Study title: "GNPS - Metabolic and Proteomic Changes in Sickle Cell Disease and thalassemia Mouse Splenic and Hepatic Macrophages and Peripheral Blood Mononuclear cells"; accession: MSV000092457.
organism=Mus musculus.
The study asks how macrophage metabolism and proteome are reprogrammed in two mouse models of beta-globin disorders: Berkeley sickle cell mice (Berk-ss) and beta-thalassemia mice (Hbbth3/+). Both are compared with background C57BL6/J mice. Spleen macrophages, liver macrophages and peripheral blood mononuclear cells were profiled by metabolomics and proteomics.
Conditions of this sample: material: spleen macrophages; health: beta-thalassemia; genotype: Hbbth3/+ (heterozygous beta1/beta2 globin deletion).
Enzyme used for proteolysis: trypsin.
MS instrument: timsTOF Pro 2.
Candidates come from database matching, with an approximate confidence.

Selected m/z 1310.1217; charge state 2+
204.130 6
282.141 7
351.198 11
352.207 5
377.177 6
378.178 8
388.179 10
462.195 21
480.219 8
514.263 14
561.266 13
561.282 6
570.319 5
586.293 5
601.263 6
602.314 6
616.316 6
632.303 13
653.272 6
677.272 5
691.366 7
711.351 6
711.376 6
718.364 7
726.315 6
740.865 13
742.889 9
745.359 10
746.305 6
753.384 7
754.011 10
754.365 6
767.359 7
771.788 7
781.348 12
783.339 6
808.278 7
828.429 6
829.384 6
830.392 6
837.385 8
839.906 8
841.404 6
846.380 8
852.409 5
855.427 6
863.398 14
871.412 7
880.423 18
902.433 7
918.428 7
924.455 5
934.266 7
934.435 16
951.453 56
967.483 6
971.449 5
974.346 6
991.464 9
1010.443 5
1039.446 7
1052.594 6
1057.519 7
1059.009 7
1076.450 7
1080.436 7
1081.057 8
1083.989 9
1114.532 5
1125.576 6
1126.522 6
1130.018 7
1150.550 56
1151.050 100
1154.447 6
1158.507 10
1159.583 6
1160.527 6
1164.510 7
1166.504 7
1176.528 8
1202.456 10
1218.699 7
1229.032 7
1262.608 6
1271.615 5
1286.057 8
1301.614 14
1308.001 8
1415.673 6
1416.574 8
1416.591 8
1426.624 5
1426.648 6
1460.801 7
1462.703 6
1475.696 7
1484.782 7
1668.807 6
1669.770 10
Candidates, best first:
- GYVPSNYVAPVDSIQAEEWYFGK (0.90)
Modified residues: none
Elemental formula: C123H171N27O37
Explained intensity: 42%
Bonds covered: 10 of 22
Protein's organism: Mus musculus
Observed mass: 2618.229 Da
Residues whose order the peaks leave open: G1-V3, P4-Y7, P10-D12, S13-I14, Q15-E17, E18-W19, G22-K23
Peak annotations: 204.130: y2, 351.198: y3, 514.263: y4, 829.384: y6, 1668.807: y14, 1150.550: y20++, 781.348: b7, 880.423: b8, 951.453: b9, 1262.608: b12, 1462.703: b14, 601.263: b6-NH3, 863.398: b8-NH3, 934.435: b9-NH3, 1301.614: p-NH3++, 377.177: internal NYV, 462.195: internal PSNY, 561.266: internal PSNYV, 632.303: internal PSNYVA, 1151.050: y20++ 13C